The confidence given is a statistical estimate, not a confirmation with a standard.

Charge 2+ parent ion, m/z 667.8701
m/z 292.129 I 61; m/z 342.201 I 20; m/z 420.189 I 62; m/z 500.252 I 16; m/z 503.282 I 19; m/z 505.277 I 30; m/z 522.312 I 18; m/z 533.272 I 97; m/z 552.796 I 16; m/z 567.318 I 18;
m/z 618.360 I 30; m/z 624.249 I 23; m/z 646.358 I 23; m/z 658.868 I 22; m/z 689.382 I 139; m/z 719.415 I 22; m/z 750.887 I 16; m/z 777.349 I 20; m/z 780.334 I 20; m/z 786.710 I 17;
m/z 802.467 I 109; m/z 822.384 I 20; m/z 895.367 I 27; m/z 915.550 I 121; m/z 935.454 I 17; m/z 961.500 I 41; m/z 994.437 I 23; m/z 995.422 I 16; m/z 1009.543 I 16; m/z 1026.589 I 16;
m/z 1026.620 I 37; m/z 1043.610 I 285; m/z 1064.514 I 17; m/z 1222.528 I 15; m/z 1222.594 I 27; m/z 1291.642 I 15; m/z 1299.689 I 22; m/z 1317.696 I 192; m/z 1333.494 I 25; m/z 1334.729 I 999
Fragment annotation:
ion	m/z
b2	292.129
b3	420.189
y4	503.282
a4	505.277
y8^2	522.312
b4	533.272
a5	618.360
b5	646.358
precursor-H2O^2	658.868
y5	689.382
y6	802.467
y7	915.550
b7	961.500
y8-NH3	1026.589
y8	1043.610
precursor	1334.729
Possible peptides:
1) YQQLIK(+58.01)ENLK, 75%
2) other, 25%

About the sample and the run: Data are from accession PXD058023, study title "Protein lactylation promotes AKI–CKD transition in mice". Sample species: Mus musculus. The sample: material: kidney. Digested with trypsin. What were the spectra measured on? timsTOF Pro. Charge deconvolution was applied to those fragments whose charge was readable.